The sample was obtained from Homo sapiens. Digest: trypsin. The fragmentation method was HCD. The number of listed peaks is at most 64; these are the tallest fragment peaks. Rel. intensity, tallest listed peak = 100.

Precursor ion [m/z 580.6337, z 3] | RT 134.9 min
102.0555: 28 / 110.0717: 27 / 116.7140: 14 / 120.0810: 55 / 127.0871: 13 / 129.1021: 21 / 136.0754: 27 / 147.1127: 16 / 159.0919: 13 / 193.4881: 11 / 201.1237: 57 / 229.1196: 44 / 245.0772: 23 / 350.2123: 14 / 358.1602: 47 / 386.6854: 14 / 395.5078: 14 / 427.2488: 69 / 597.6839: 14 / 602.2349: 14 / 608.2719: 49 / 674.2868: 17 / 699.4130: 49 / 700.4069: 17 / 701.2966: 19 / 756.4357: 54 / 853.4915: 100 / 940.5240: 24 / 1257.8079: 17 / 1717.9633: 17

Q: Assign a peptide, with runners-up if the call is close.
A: VEEVEDVSPGPWGLVK
Match confidence: 0.99

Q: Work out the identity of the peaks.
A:
mz,ion
102.0555,imm. E
129.1021,y1-H2O
147.1127,y1
159.0919,imm. W
201.1237,a2
229.1196,b2
245.0772,internal-ED
350.2123,y6++
358.1602,b3
427.2488,y8++
699.4130,y6
701.2966,b6
756.4357,y7
853.4915,y8
940.5240,y9

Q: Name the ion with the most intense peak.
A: What appears at m/z 853.4915 is y8, namely the last 8 residues (PGPWGLVK), charge 1+.